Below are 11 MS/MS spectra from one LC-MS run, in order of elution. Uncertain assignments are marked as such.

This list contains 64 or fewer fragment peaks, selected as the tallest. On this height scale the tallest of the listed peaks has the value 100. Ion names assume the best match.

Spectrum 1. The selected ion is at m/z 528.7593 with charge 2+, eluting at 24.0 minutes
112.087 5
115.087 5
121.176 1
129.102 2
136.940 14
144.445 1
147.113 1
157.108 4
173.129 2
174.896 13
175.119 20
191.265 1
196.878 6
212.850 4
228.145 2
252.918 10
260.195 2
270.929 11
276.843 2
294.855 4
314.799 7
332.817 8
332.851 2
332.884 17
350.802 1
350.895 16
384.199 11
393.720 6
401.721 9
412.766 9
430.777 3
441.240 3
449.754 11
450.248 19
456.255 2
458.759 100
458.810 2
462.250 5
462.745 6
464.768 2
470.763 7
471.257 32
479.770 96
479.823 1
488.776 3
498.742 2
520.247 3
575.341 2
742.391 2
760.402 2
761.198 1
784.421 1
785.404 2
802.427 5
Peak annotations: 479.77 [precursor-H3PO4^2]; 175.12 [y1]; 384.20 [b4-H3PO4]; 401.72 [y7-H3PO4^2]; 112.09 [immonium R-NH3]; 802.43 [y7-H3PO4]; 157.11 [y1-H2O]; 520.25 [precursor-NH3^2]; 575.34 [y4]; 228.15 [b2]; 784.42 [b7-H3PO4]
Rank 1: RASS[Phospho]PFRR
Confidence: 70%
Runners-up: RAS[Phospho]SPFRR, 25%
The peaks do not settle the modification site.

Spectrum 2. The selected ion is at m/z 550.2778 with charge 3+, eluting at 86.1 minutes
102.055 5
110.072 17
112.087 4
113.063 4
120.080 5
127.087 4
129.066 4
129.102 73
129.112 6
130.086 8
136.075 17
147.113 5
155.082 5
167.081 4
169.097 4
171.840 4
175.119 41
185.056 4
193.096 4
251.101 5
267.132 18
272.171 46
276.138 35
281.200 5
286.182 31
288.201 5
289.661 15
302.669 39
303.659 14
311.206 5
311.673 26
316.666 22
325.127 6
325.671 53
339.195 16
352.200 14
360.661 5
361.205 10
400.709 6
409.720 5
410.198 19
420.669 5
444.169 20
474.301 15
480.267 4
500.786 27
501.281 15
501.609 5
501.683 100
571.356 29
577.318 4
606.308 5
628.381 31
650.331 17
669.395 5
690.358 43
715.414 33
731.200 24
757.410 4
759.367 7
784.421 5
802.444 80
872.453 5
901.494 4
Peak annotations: 802.44 [y8]; 325.67 [b6-H3PO4^2]; 175.12 [y1]; 276.14 [b5-H3PO4^2]; 715.41 [y7]; 286.18 [y5^2]; 628.38 [y6]; 571.36 [y5]; 500.79 [y10^2]; 110.07 [immonium H]; 650.33 [b6-H3PO4]; 474.30 [y4]; 325.13 [b5^2]; 288.20 [y2]; 784.42 [y8-H2O]; 112.09 [immonium R-NH3]; 901.49 [y9]
Rank 1: S[Phospho]RHTSVVSSGPSVLR
Confidence: 55%
Runners-up: SRHTS[Phospho]VVSSGPSVLR, 30%; SRHT[Phospho]SVVSSGPSVLR, 10%
The peaks do not settle the modification site.

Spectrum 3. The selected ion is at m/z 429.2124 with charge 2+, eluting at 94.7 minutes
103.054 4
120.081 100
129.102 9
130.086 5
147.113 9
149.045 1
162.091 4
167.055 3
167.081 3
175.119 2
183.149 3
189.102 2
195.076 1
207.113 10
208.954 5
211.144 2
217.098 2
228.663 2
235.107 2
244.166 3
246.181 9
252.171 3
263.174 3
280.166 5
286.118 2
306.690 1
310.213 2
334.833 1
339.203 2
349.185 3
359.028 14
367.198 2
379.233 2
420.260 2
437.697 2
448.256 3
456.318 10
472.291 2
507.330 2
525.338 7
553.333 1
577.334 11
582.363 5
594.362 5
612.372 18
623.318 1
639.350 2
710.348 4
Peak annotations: 120.08 [immonium F]; 612.37 [y6-H3PO4]; 456.32 [y4]; 207.11 [a2]; 129.10 [y1-H2O]; 246.18 [y2]; 147.11 [y1]; 525.34 [y5-H3PO4]; 130.09 [y1-NH3]; 710.35 [y6]; 183.15 [internal PI-CO]; 263.17 [y5-H3PO4^2]; 211.14 [internal PI]; 235.11 [b2]; 217.10 [b2-H2O]; 310.21 [internal PIV]; 228.66 [y4^2]; 306.69 [y6-H3PO4^2]; 623.32 [y5]
Rank 1: FSS[Phospho]PIVK
Confidence: 99%

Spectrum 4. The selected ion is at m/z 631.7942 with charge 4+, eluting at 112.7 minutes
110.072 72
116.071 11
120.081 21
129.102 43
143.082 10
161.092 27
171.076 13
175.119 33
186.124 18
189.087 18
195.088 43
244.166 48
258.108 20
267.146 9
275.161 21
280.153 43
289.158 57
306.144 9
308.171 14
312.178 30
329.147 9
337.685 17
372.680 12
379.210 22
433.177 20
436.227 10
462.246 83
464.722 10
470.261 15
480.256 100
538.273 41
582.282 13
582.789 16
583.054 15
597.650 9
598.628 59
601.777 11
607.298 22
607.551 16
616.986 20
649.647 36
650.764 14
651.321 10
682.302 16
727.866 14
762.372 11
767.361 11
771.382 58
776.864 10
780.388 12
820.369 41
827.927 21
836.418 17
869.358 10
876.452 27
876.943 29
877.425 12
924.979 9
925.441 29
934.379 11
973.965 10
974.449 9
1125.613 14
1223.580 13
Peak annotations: 480.26 [b5]; 462.25 [b5-H2O]; 110.07 [immonium H]; 289.16 [b6^2]; 280.15 [b6-H2O^2]; 195.09 [b2]; 820.37 [y14-H3PO4^2]; 538.27 [y4]; 175.12 [y1]; 312.18 [y2]; 925.44 [y16-H3PO4^2]; 161.09 [internal ST-CO]; 607.30 [b17^3]; 379.21 [b4]; 189.09 [internal ST]; 337.69 [b7^2]; 682.30 [y17^3]; 308.17 [b3]; 171.08 [internal ST-H2O]; 372.68 [y6-H3PO4^2]; 973.97 [y17-H3PO4^2]; 869.36 [y14^2]; 464.72 [y8-H3PO4^2]
Rank 1: HGLATPPLSSTLRS[Phospho]PSHS[Phospho]PEHR
Confidence: 50%
Runners-up: HGLATPPLSS[Phospho]TLRSPSHS[Phospho]PEHR, 20%; HGLATPPLSST[Phospho]LRSPSHS[Phospho]PEHR, 10%; HGLATPPLS[Phospho]STLRSPSHS[Phospho]PEHR, 5%
The peaks do not settle the modification site.

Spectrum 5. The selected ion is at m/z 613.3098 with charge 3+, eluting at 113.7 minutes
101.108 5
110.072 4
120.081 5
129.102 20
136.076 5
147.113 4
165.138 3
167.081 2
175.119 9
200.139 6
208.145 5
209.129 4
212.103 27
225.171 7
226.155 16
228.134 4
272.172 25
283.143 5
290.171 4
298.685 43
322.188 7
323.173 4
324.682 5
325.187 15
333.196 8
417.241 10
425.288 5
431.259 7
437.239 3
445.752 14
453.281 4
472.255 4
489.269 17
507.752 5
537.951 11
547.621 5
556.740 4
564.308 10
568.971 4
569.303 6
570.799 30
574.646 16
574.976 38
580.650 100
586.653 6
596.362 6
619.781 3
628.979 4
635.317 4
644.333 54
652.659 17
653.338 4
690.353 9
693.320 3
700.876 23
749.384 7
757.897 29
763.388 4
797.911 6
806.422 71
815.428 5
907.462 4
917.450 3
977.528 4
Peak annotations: 580.65 [precursor-H3PO4^3]; 806.42 [y15-H3PO4^2]; 644.33 [y12-H3PO4^2]; 298.69 [y5^2]; 570.80 [y11-H3PO4^2]; 757.90 [y14-H3PO4^2]; 212.10 [internal PN]; 272.17 [y2]; 700.88 [y13-H3PO4^2]; 489.27 [y10-H3PO4^2]; 226.16 [b2]; 325.19 [internal PNI]; 445.75 [y9-H3PO4^2]; 417.24 [y8-H3PO4^2]; 175.12 [y1]; 333.20 [y6-H3PO4^2]; 322.19 [b3-H2O]; 596.36 [y5]; 200.14 [internal NI-CO]; 136.08 [immonium Y]; 120.08 [immonium F]; 101.11 [a1]; 208.15 [b2-H2O]; 425.29 [a4]; 907.46 [b8]; 209.13 [b2-NH3]; 323.17 [b3-NH3]; 453.28 [b4]; 977.53 [y10-H3PO4]; 635.32 [internal PNIFY]; 228.13 [internal NI]; 290.17 [y5-NH3^2]; 472.26 [internal PNIF]; 693.32 [y12^2]; 619.78 [y11^2]
Rank 1: KPNIFYSGPAS[Phospho]PARPR
Confidence: 99%

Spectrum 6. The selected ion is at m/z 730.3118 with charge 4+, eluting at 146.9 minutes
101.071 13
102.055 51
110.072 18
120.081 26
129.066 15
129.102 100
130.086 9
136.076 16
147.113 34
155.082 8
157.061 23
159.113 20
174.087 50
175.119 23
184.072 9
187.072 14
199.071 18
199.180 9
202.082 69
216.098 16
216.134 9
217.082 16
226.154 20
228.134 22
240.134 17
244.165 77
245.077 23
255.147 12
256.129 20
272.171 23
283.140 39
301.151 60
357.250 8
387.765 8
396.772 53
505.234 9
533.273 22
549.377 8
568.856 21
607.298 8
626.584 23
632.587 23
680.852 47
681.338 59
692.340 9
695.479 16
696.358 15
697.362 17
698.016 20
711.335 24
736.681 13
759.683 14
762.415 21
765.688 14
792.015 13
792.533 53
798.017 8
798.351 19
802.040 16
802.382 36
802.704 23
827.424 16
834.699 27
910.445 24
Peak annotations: 129.10 [y1-H2O]; 244.17 [y2]; 202.08 [b2]; 301.15 [b3]; 792.53 [y7]; 396.77 [y7^2]; 102.06 [immonium E]; 174.09 [a2]; 283.14 [b3-H2O]; 147.11 [y1]; 568.86 [y10^2]; 762.42 [y13^2]; 226.15 [y2-H2O]; 695.48 [y6]; 101.07 [immonium Q]; 184.07 [b2-H2O]; 130.09 [y1-NH3]; 549.38 [internal PPIKL]; 357.25 [y3]
Rank 1: NSVQSGES[Phospho]DS[Phospho]DEEEESKEPPIKLPK
Confidence: 40%
Runners-up: NSVQS[Phospho]GESDS[Phospho]DEEEESKEPPIKLPK, 25%; NSVQS[Phospho]GES[Phospho]DSDEEEESKEPPIKLPK, 20%
The peaks do not settle the modification site.

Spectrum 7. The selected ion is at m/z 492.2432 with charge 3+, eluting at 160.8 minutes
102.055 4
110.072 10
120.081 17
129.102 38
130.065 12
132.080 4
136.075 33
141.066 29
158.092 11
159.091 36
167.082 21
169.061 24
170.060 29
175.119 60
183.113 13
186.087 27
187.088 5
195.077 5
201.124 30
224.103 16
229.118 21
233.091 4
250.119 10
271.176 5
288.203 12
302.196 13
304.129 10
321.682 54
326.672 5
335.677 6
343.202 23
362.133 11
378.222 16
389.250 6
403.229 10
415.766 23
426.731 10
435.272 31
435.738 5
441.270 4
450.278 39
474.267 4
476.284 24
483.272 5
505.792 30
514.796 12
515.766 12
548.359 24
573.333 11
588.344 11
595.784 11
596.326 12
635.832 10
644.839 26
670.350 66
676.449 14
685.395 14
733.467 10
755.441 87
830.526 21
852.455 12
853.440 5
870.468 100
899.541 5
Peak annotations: 175.12 [y1]; 450.28 [y8-H3PO4^2]; 136.08 [immonium Y]; 435.27 [y3]; 186.09 [b2]; 169.06 [b2-NH3]; 548.36 [y4]; 415.77 [y7^2]; 830.53 [y7]; 120.08 [immonium F]; 676.45 [y5]; 596.33 [y10-H3PO4^2]; 288.20 [y2]; 514.80 [y9-H3PO4^2]; 158.09 [a2]; 733.47 [y6]; 271.18 [y2-NH3]; 899.54 [y8-H3PO4]; 102.06 [immonium E]
Rank 1: ANYES[Phospho]PGKIFLR
Confidence: 99%

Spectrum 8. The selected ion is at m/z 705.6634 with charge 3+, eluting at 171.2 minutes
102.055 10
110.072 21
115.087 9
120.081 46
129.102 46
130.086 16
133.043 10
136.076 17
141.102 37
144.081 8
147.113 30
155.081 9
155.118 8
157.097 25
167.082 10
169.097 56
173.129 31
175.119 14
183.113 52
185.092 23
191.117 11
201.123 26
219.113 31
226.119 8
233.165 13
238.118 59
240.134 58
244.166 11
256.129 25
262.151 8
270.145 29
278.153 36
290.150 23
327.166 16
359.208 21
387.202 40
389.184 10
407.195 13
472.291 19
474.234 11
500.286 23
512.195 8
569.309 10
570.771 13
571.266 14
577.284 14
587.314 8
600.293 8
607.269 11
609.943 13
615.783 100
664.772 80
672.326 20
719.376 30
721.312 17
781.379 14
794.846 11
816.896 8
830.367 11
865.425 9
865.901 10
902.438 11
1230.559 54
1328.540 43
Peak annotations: 615.78 [y11-H3PO4^2]; 664.77 [y11^2]; 238.12 [internal SPA-H2O]; 240.13 [internal PAA]; 169.10 [internal PA]; 1230.56 [y11-H3PO4]; 183.11 [b2-H2O]; 129.10 [y1-H2O]; 120.08 [immonium F]; 1328.54 [y11]; 387.20 [internal PAAF]; 141.10 [internal PA-CO]; 278.15 [y2]; 173.13 [a2]; 219.11 [internal AF]; 719.38 [y6]; 147.11 [y1]; 270.15 [b3-H2O]; 201.12 [b2]; 256.13 [internal SPA]; 157.10 [internal SP-CO]; 500.29 [internal PAAFL]; 185.09 [internal SP]; 290.15 [internal AAF]; 672.33 [y12-H3PO4^2]; 721.31 [y12^2]; 130.09 [y1-NH3]; 327.17 [internal SPAA]; 781.38 [y14-H3PO4^2]; 609.94 [y16^3]; 407.20 [y3]; 830.37 [y14^2]; 191.12 [internal AF-CO]; 902.44 [y8-H3PO4]; 794.85 [y13^2]; 389.18 [y3-H2O]; 133.04 [immonium C(cam)]; 102.06 [immonium E]; 167.08 [internal SP-H2O]; 865.43 [y16-H3PO4^2]; 816.90 [y15-H3PO4^2]
Rank 1: LSSPAAFLPAC[Carbamidomethyl]NS[Phospho]PSKEMK
Confidence: 98%

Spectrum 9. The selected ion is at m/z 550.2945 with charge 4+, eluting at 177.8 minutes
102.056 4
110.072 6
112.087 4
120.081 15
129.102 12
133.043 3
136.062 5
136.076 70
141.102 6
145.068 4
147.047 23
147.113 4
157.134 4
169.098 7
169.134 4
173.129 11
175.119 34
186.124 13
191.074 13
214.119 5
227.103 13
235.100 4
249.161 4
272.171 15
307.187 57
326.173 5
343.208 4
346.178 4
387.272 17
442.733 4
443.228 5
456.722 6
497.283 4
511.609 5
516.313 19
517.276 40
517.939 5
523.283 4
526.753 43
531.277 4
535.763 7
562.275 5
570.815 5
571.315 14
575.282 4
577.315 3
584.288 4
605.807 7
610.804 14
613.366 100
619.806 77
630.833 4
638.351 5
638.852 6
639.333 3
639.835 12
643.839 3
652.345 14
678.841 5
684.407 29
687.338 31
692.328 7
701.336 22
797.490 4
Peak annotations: 613.37 [y5]; 619.81 [b11^2]; 136.08 [immonium Y]; 307.19 [y5^2]; 526.75 [b9-H2O^2]; 175.12 [y1]; 684.41 [y6]; 701.34 [b12^2]; 516.31 [y4]; 387.27 [y3]; 120.08 [immonium F]; 652.35 [b12-H3PO4^2]; 610.80 [b11-H2O^2]; 227.10 [internal PE]; 692.33 [b12-H2O^2]; 169.10 [internal PA]; 535.76 [b9^2]; 456.72 [b7^2]; 141.10 [internal PA-CO]; 326.17 [internal PEV]; 570.82 [b11-H3PO4^2]; 343.21 [internal RSV]; 797.49 [y7]; 584.29 [b10^2]; 112.09 [immonium R-NH3]; 575.28 [b10-H2O^2]; 102.06 [immonium E]
Rank 1: S[Phospho]FRRSVVGTPAYLAPEVLR
Confidence: 50%
Runners-up: SFRRS[Phospho]VVGTPAYLAPEVLR, 40%; SFRRSVVGT[Phospho]PAYLAPEVLR, 10%
The peaks do not settle the modification site.

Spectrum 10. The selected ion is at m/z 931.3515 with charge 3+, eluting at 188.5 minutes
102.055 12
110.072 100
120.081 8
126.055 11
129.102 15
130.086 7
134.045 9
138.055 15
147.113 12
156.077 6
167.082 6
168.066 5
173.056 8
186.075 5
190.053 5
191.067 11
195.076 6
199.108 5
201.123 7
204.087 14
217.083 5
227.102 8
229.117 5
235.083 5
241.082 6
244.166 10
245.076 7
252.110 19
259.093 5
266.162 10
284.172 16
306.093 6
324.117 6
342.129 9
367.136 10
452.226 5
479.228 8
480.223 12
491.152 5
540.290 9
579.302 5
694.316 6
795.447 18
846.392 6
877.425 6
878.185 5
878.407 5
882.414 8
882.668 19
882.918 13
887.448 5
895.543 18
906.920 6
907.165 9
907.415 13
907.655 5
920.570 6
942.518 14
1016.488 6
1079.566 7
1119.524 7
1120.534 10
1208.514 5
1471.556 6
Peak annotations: 102.06 [immonium E]; 191.07 [y2]; 134.05 [y1]; 173.06 [y2-H2O]; 120.08 [immonium F]; 245.08 [b2]; 1471.56 [b11]; 306.09 [y3]; 217.08 [a2]
Rank 1: DEEERYFDEEEPEDAPS[Phospho]PELDGD
Confidence: 60%

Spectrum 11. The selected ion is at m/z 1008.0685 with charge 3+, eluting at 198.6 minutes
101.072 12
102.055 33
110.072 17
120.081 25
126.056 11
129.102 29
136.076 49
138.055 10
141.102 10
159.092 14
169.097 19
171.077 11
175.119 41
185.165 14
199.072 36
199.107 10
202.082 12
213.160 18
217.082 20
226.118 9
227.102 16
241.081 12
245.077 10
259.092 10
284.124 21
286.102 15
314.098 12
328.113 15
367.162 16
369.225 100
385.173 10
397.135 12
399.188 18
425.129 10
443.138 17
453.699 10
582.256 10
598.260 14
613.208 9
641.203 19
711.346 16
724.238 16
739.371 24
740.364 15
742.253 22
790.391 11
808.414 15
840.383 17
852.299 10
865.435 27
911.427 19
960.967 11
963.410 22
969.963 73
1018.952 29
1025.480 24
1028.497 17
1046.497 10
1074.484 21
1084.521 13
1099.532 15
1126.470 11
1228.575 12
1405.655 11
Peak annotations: 369.23 [y3]; 969.96 [y17-H3PO4^2]; 136.08 [immonium Y]; 175.12 [y1]; 199.07 [b2-H2O]; 102.06 [a1]; 1018.95 [y17^2]; 865.44 [y8-H3PO4]; 120.08 [immonium F]; 963.41 [y8]; 217.08 [b2]; 443.14 [b4-H2O]; 1028.50 [y9-H3PO4]; 110.07 [immonium H]; 711.35 [internal PFDTHL]; 328.11 [b3-H2O]; 808.41 [y7-H3PO4]; 1099.53 [y10-H3PO4]; 598.26 [internal PFDTH]; 1084.52 [y19-H3PO4^2]; 101.07 [immonium Q]; 1228.58 [y11-H3PO4]; 1126.47 [y9]; 790.39 [y14-H3PO4^2]; 453.70 [y7^2]; 245.08 [internal ED]; 226.12 [internal QP]
Rank 1: ESEDS[Phospho]ETQPFDTHLEAYGPC[Carbamidomethyl]LS[Phospho]PPR
Confidence: 65%
Runners-up: ES[Phospho]EDSETQPFDTHLEAYGPC[Carbamidomethyl]LS[Phospho]PPR, 15%; ESEDSET[Phospho]QPFDTHLEAYGPC[Carbamidomethyl]LS[Phospho]PPR, 10%
The peaks do not settle the modification site.

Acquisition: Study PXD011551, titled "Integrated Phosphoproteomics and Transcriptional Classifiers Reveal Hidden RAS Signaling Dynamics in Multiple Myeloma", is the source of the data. Sample organism: Homo sapiens. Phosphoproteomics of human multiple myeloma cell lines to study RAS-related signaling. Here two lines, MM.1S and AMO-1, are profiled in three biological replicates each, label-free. Conditions of this sample: health: multiple myeloma; strain: MM.1S; extract: phosphopeptide enrichment (Fe3+-IMAC). The digestion used trypsin. Fragmentation was carried out by HCD, with Q Exactive Plus as the instrument.